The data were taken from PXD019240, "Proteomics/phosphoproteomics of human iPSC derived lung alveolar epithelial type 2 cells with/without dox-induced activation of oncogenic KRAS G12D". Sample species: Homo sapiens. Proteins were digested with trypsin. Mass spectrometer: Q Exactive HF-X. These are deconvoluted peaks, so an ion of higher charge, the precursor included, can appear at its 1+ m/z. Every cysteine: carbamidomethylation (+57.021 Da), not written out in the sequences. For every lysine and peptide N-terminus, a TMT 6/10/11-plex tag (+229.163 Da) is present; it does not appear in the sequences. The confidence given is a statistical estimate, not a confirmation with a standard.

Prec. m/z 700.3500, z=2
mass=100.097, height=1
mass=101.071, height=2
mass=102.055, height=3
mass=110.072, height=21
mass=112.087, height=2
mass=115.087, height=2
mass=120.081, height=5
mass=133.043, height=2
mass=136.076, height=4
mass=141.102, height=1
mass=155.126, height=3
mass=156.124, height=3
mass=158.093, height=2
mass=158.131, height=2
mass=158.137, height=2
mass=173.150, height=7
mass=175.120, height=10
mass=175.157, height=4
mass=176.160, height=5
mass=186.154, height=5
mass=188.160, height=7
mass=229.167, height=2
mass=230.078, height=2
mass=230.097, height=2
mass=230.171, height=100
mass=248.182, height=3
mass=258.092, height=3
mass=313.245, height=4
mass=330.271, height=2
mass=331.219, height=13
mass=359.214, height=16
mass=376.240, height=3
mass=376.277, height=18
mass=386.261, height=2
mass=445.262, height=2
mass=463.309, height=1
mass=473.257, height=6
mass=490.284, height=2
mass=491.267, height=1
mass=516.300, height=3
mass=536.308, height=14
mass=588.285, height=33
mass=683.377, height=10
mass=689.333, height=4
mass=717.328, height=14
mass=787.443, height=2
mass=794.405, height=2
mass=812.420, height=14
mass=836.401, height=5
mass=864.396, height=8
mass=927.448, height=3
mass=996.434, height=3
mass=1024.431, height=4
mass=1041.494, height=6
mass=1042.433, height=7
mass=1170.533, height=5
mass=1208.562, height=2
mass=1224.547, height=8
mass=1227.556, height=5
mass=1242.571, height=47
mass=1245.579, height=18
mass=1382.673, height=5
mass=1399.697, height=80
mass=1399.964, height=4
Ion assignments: 230.171: intact tag; 1399.697: parent; 588.285: b3; 376.277: y1; 359.214: b1; 717.328: b4; 812.420: y4; 536.308: y2; 331.219: a1; 683.377: y3; 864.396: b5; 473.257: b2; 1041.494: y6; 120.081: F immonium; 836.401: a5; 1024.431: b6; 689.333: a4; 927.448: y5; 102.055: E immonium; 996.434: a6; 794.405: y4-H2O; 445.262: a2; 133.043: C(cam) immonium
Candidate sequences:
* ENDEFCK (0.99)
Molecular formula: C54[13C]8H96N12[15N]2O20S; Intensity explained: 63%; Backbone bonds with an ion: 6 of 6; Protein match: Sorbitol dehydrogenase (SORD, Q00796); Protein positions: 101-107; Organism: Homo sapiens; Neutral mass: 1398.685 Da; Residues whose order the peaks leave open: none